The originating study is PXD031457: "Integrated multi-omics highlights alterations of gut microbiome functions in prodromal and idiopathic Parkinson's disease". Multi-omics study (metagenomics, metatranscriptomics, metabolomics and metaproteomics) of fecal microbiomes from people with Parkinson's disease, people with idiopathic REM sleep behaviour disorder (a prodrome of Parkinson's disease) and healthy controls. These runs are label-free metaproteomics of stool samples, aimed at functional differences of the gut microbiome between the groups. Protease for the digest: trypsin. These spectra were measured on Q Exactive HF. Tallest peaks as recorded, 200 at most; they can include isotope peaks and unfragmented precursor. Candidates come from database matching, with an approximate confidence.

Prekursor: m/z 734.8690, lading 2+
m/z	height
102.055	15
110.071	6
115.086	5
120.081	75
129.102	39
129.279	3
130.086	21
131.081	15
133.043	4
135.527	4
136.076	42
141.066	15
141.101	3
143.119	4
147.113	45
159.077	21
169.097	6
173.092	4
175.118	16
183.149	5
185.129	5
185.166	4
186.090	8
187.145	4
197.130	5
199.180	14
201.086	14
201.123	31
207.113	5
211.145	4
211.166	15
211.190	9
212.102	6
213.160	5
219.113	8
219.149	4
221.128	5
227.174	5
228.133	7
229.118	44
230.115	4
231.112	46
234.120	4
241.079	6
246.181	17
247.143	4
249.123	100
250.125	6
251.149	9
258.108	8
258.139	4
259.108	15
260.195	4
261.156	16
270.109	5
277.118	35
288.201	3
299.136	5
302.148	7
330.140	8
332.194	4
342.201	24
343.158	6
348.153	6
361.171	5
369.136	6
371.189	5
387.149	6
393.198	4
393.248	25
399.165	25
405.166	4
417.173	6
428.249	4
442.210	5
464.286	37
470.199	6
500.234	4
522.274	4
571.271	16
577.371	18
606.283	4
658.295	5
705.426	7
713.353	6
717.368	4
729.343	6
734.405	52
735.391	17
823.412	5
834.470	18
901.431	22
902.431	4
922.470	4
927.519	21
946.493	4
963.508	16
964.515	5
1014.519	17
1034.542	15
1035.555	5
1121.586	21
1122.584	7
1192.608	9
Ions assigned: 102.055 a1, 120.081 imm. F, 129.102 y1-H2O, 130.086 y1-NH3, 131.081 int AS-CO, 141.066 int AS-H2O, 147.113 y1, 159.077 int AS, 173.092 int AE-CO, 185.129 int IA, 201.086 int AE, 212.102 int ASA-H2O, 219.113 int FA, 219.149 int FV-CO, 230.115 int ASA, 246.181 y2, 247.143 int FV, 249.123 a2, 250.125 a2 iso1, 258.108 int EQ, 259.108 b2-H2O, 277.118 b2, 330.140 b3-H2O, 332.194 int IAF, 348.153 b3, 369.136 int EEQ-H2O, 371.189 int EQI, 387.149 int EEQ, 393.248 y3, 417.173 b4-H2O, 464.286 y4, 500.234 int EEQI, 577.371 y5, 705.426 y6, 834.470 y7, 946.493 y8-NH3, 963.508 y8, 964.515 y8 iso1, 1034.542 y9, 1035.555 y9 iso1, 1121.586 y10, 1122.584 y10 iso1, 1192.608 y11
Call: EFASAEEQIAFVK
Assignment confidence: 99%
Could also be: nothing close
Formula: C67H101N15O22 | Monoisotopic mass: 1467.7246 Da | Mass error: -0.8 ppm | Explained intensity: 52% | Bonds covered: 11 of 12 | Order not shown by the fragments: E1-F2
Probably co-isolated: DILIISTPQDTPR (2+, m/z 734.90): 175.118 y1, 229.118 b2, 342.201 b3, 713.353 y6, 901.431 y8, 1014.519 y9